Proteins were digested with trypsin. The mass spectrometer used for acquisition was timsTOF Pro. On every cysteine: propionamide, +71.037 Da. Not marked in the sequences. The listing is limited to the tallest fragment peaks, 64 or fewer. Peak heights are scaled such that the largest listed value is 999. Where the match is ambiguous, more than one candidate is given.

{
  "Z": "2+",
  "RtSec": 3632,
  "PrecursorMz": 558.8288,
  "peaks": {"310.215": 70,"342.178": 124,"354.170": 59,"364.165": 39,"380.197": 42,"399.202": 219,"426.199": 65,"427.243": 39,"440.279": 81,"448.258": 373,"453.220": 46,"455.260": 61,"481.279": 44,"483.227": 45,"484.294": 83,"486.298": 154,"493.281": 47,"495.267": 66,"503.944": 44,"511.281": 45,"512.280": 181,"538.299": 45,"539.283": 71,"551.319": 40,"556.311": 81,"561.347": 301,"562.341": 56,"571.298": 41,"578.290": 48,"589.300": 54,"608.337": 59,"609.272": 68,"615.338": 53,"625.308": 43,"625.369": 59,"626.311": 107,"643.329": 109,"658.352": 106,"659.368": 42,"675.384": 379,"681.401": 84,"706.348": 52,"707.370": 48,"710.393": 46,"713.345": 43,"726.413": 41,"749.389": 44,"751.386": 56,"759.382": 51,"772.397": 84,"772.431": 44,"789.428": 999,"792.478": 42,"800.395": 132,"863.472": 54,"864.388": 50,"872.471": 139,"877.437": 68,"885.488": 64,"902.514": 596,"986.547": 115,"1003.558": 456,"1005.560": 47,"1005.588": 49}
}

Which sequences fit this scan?
- LTINNIGIMK (99%)

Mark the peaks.
448.258 is y4, 561.347 is y5, 675.384 is y6, 789.428 is y7, 902.514 is y8, 1003.558 is y9, 556.311 is b5, 726.413 is b7, 658.352 is y6-NH3, 772.397 is y7-NH3, 885.488 is y8-NH3, 493.281 is y9-H2O++, 310.215 is b3-H2O, 538.299 is b5-H2O, 539.283 is b5-NH3, 342.178 is int. INN, 399.202 is int. NNIG, 455.260 is int. INNI